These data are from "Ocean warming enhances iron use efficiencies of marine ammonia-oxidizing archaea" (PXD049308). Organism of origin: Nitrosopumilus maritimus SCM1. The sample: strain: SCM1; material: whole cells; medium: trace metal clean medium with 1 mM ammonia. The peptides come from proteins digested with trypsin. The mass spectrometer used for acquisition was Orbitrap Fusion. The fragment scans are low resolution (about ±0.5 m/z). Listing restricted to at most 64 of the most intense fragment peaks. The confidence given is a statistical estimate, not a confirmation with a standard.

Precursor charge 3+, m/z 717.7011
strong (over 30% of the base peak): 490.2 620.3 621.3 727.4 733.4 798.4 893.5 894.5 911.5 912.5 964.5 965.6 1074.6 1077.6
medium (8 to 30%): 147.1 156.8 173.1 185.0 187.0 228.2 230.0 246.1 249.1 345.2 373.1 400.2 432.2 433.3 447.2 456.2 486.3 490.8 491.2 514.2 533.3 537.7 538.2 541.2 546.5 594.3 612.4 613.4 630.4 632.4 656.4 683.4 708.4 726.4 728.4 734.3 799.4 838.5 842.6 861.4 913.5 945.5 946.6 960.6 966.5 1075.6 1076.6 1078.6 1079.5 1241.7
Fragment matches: {"147.1": "y1 +K", "246.1": "y2 +V", "432.2": "y4 +GE", "533.3": "y5 +T", "620.3": "y6 +S", "733.4": "y7 +I", "893.5": "y8 +C(+57.02)", "964.5": "y9 +A", "1077.6": "y10 +L", "514.2": "b5", "656.4": "b7 +AA", "727.4": "b8 +A", "798.4": "b9 +A", "911.5": "b10 +L", "456.2": "b10 2+", "1074.6": "b11 +Y", "537.7": "b11 2+", "594.3": "b12 2+ +L", "228.2": "y2-H2O", "185.0": "a2", "373.1": "a4", "486.3": "a5", "447.2": "y8 2+ or b10-H2O 2+", "728.4": "b8 isotope", "734.3": "y7 isotope", "799.4": "b9 isotope", "894.5": "y8 isotope", "912.5": "b10 isotope", "965.6": "y9 isotope", "1075.6": "b11 isotope", "1078.6": "y10 isotope"}
Call: DPMGIAAAALYLAC(+57.02)ISTGEVK
Confidence in the match: secure
Modifications: carbamidomethylation on C14
Formula: C94H155N23O30S2
Theoretical neutral mass: 2150.0752 Da
Precursor error: +2.9 ppm
Explained intensity: 62%
Backbone bonds with an ion: 14 of 20
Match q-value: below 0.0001
Organism: Nitrosopumilus maritimus